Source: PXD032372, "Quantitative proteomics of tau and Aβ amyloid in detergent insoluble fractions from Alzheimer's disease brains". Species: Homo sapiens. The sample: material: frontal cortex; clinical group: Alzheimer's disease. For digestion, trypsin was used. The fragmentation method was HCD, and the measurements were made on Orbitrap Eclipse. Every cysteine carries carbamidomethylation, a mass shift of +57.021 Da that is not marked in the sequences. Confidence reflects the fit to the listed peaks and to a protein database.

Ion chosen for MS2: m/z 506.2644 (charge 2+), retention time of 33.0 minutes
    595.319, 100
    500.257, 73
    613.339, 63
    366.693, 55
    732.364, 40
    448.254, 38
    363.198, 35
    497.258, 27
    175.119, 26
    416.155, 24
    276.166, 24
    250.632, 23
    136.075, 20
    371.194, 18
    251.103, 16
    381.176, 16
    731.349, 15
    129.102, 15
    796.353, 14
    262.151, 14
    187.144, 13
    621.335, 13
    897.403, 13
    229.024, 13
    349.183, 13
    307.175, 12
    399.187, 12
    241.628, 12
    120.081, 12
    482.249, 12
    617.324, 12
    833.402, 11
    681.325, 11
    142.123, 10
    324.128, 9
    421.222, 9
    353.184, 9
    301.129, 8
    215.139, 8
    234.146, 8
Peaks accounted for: y1 175.119 | y4-H2O++ 241.628 | y4++ 250.632 | y2 262.151 | y5++ 307.175 | y3 363.198 | a4 371.194 | b4-H2O 381.176 | b4 399.187 | y4-H2O 482.249 | prec-H2O++ 497.258 | y4 500.257 | y5 613.339 | b7-H2O 732.364
Peptide candidates:
1) (pyro)-QTSVLHTSR [0.99]
Formula: C42H70N14O15; Calculated monoisotopic mass: 1010.5145 Da; Backbone bonds with an ion: 5 of 8; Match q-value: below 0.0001; Species: Homo sapiens; Observed mass: 1010.514 Da